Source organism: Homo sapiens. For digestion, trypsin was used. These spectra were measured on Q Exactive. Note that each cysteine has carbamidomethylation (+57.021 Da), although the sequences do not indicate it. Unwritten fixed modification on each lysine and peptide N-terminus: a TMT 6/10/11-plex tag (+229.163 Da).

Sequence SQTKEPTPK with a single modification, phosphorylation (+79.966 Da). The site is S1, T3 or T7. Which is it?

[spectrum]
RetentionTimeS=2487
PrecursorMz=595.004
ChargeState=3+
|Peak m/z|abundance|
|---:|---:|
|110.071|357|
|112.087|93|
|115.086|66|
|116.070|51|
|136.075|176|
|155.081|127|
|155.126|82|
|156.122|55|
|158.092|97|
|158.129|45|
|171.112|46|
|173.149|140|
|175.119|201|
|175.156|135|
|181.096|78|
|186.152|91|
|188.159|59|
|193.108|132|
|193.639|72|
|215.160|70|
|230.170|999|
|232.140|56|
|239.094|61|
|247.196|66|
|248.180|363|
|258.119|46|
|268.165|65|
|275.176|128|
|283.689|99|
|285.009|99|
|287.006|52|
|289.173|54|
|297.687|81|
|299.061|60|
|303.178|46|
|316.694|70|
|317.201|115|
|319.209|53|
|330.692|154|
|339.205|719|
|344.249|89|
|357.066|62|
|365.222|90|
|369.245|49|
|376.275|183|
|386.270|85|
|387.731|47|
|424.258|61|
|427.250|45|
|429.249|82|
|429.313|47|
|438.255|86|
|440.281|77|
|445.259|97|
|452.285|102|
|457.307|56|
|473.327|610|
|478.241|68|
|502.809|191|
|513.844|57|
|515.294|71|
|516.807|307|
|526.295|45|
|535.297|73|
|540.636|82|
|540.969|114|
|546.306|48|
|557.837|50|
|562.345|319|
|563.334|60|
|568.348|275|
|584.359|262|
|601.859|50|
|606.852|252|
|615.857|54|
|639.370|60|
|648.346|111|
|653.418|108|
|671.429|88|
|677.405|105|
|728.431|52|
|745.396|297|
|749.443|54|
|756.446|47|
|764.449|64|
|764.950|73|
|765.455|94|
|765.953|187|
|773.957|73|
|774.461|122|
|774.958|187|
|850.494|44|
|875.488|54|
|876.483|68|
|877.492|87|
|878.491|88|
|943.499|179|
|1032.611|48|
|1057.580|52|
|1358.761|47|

T7 carries the modification: SQTKEPT[Phospho]PK. With the modification on T7 there is a fit to b4^2+ at 452.285, b5^2+ at 516.807 and b3 at 546.306; with it on T3 there is not. The assignment to T7 agrees with b1 at 317.201, b4^2+ at 452.285 and b5^2+ at 516.807, while the assignment to S1 does not.

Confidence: 0.99
Matched peaks:
m/z 230.170: intact tag
m/z 473.327: y2
m/z 562.345: prec-H3PO4^3+
m/z 516.807: b5^2+
m/z 606.852: b7-H3PO4^2+
m/z 376.275: y1
m/z 317.201: b1
m/z 653.418: y4-H3PO4
m/z 452.285: b4^2+
m/z 445.259: b2
m/z 546.306: b3
m/z 1032.611: b5
m/z 427.250: b2-H2O